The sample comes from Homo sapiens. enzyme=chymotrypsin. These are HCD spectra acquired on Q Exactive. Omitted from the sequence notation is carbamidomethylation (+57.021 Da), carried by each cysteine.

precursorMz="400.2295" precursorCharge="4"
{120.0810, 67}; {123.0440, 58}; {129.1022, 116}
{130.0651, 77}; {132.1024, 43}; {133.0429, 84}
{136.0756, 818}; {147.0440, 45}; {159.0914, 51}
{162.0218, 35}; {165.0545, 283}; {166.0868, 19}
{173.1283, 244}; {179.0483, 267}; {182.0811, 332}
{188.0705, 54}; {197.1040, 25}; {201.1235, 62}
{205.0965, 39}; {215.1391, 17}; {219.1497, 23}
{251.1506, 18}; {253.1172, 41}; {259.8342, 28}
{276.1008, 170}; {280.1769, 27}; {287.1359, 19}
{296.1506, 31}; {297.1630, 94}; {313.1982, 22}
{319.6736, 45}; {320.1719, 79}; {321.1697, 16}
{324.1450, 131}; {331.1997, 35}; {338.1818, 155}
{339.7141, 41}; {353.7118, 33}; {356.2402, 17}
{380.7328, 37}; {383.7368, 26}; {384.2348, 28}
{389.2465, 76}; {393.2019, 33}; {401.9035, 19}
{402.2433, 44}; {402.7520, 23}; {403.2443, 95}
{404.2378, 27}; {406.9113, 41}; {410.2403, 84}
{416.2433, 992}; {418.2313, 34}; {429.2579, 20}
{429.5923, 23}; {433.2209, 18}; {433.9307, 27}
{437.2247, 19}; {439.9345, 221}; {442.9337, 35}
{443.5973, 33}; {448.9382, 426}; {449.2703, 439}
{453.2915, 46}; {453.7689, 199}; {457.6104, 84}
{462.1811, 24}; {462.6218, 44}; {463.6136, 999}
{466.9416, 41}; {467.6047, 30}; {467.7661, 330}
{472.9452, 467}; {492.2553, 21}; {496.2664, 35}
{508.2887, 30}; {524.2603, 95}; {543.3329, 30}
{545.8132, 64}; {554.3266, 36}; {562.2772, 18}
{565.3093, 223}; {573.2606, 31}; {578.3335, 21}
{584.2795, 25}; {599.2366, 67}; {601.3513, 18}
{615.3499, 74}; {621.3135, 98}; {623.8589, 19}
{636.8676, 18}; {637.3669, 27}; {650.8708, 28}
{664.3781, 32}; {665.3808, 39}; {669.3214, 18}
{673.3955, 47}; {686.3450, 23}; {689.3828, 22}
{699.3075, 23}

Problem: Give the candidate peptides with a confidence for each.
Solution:
- VFRRFVEVGRVAY, firm

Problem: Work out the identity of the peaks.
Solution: 416.2433 b10^3 | 136.0756 Imm-Y | 472.9452 b12^3 | 449.2703 b11^3 | 182.0811 y1 | 467.7661 b7^2 | 565.3093 y5 | 403.2443 b3 | 615.3499 b10-17^2 | 120.0810 Imm-F | 545.8132 b9^2 | 673.3955 b11^2 | 253.1172 y2 | 353.7118 b5^2 | 664.3781 y6 | 508.2887 y4 | 384.2348 int GRVA | 280.1769 b4^2 | 219.1497 a2 | 689.3828 b5-17 | 313.1982 int VGR | 623.8589 b10^2

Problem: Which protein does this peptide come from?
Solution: Large ribosomal subunit protein eL14 (RPL14, P50914), residues 2 to 14.

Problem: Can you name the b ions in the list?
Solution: b3, b4, b5, b7, b9, b10, b11 and b12.